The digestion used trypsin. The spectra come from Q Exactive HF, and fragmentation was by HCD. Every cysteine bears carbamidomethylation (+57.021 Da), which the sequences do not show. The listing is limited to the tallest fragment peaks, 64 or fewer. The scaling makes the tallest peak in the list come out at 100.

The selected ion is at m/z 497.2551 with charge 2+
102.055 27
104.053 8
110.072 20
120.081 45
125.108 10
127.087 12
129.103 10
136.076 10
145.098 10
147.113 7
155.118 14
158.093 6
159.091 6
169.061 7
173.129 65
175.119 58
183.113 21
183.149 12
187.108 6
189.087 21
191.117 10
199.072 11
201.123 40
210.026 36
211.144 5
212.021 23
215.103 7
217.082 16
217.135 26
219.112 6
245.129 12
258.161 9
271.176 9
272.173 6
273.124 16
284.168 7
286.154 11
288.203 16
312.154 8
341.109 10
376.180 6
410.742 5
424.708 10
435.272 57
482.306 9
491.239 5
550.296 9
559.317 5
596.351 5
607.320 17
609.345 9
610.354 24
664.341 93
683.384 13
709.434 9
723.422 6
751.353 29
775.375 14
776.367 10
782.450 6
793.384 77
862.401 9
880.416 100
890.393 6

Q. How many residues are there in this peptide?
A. It has 9 residues.

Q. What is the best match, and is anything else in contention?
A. LSEGGDFLR
ID confidence: 0.99

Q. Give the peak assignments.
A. 880.416 [y_8], 664.341 [y_6], 793.384 [y_7], 173.129 [a_2], 175.119 [y_1], 435.272 [y_3], 120.081 [immonium F], 201.123 [b_2], 102.055 [immonium E], 183.113 [b_2-H2O], 189.087 [internal-SE-CO], 607.320 [y_5], 217.082 [internal-SE], 288.203 [y_2], 775.375 [y_7-H2O], 199.072 [internal-SE-H2O], 271.176 [y_2-NH3], 862.401 [y_8-H2O], 550.296 [y_4], 312.154 [b_3-H2O], 158.093 [y_1-NH3]

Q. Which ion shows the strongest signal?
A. The ion y_8 accounts for m/z 880.416: the last 8 residues (SEGGDFLR), charge 1+.

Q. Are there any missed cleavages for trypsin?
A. None.

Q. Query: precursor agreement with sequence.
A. m/z calculated: 497.2536. Resulting error: +3.0 ppm.

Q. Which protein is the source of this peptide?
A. AAA+ ATPase domain-containing protein (CHLRE_16g685450v5, A0A2K3CUR8), residues 3187 to 3195.